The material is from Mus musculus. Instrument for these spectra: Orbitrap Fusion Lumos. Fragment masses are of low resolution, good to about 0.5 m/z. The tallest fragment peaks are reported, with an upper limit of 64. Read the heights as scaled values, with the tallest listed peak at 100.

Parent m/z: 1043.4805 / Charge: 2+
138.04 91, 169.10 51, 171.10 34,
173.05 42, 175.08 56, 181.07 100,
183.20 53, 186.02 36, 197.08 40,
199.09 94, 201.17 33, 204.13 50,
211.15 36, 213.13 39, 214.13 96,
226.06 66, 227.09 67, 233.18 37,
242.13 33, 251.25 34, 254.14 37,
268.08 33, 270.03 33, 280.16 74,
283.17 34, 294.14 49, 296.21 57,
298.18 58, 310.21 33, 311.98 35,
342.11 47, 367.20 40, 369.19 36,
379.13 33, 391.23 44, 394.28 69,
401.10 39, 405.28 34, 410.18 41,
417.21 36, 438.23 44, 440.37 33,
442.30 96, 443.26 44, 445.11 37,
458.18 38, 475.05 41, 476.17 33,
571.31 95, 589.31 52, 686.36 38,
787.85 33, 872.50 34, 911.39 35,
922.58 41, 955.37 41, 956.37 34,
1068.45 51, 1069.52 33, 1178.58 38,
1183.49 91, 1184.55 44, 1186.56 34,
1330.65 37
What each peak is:
m/z 175.08: y1 +R
m/z 442.30: y4 +PLG
m/z 571.31: y5 +E
m/z 686.36: y6 +D
m/z 872.50: y8 +AD
m/z 214.13: b2 +VN
m/z 955.37: y9-H3PO4
m/z 1068.45: y10-H3PO4
m/z 1183.49: y11-H3PO4
m/z 1330.65: y12-H3PO4
m/z 197.08: b2-NH3
m/z 294.14: b3-NH3
m/z 394.28: b4-H2O
m/z 186.02: a2
m/z 283.17: a3
m/z 1069.52: y10-H3PO4 13C
m/z 1184.55: y11-H3PO4 13C
Match: VNPTVFFDIT[Phospho]ADDEPLGR
Chance of being right: 98%
Also possible: -
Precursor error: +0.4 ppm; Share of listed intensity explained: 31%; Bond coverage: 6 of 17; Protein: Peptidyl-prolyl cis-trans isomerase A (Ppia, P17742); Position in protein: 2-19; Species: Mus musculus; Residues the ladder does not order: V1-N2, P3-T10, A11-D12, P15-G17